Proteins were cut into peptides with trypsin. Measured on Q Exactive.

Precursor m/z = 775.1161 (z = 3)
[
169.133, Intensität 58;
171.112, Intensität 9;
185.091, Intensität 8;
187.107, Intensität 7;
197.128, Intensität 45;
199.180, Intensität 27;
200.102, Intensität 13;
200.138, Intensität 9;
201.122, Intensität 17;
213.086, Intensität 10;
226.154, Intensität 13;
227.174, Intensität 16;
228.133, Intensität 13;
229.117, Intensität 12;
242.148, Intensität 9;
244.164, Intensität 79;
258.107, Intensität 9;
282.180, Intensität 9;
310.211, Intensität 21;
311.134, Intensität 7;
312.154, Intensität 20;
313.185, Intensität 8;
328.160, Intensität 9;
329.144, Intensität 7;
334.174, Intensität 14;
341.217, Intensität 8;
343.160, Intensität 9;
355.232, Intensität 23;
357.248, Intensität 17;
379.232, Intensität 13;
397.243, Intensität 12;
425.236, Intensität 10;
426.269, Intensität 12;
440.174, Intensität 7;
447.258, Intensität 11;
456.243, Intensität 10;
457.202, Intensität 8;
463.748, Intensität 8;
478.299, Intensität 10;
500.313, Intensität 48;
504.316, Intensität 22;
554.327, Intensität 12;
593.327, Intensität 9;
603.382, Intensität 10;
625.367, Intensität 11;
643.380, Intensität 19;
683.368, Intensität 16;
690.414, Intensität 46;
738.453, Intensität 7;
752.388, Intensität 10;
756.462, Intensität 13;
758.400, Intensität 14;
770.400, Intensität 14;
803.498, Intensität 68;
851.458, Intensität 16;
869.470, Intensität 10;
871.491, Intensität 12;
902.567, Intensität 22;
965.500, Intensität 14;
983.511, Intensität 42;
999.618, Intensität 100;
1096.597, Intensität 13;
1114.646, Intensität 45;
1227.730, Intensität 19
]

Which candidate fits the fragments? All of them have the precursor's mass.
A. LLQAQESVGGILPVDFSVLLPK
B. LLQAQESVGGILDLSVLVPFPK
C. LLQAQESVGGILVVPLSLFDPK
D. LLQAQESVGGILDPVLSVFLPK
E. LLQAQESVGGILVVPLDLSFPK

Selected: D, LLQAQESVGGILDPVLSVFLPK.

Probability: 0.99
Fragment annotation: 169.13 -> int. PV-28 | 171.11 -> int. GI | 185.09 -> int. DP-28 | 187.11 -> int. SV | 197.13 -> int. PV | 199.18 -> a2 | 200.10 -> int. QA | 201.12 -> int. LS | 213.09 -> int. DP | 226.15 -> y2-18 | 227.17 -> b2 | 228.13 -> int. GGI | 229.12 -> int. LD | 242.15 -> int. LQ | 244.16 -> y2 | 258.11 -> int. QE | 310.21 -> int. PVL | 311.13 -> int. AQE-18 | 312.15 -> int. DPV | 313.19 -> int. LQA | 328.16 -> int. QAQ | 329.14 -> int. AQE | 334.17 -> int. SVF | 341.22 -> int. GGIL | 355.23 -> b3 | 357.25 -> y3 | 397.24 -> int. PVLS | 425.24 -> int. LDPV | 426.27 -> b4 | 447.26 -> int. LSVF | 457.20 -> int. QAQE | 500.31 -> y9(2+) | 504.32 -> y4 | 554.33 -> b5 | 603.38 -> y5 | 643.38 -> int. PVLSVF | 683.37 -> b6 | 690.41 -> y6 | 752.39 -> b7-18 | 770.40 -> b7 | 803.50 -> y7 | 851.46 -> b8-18 | 869.47 -> b8 | 902.57 -> y8 | 965.50 -> b10-18 | 983.51 -> b10 | 999.62 -> y9 | 1096.60 -> b11 | 1114.65 -> y10 | 1227.73 -> y11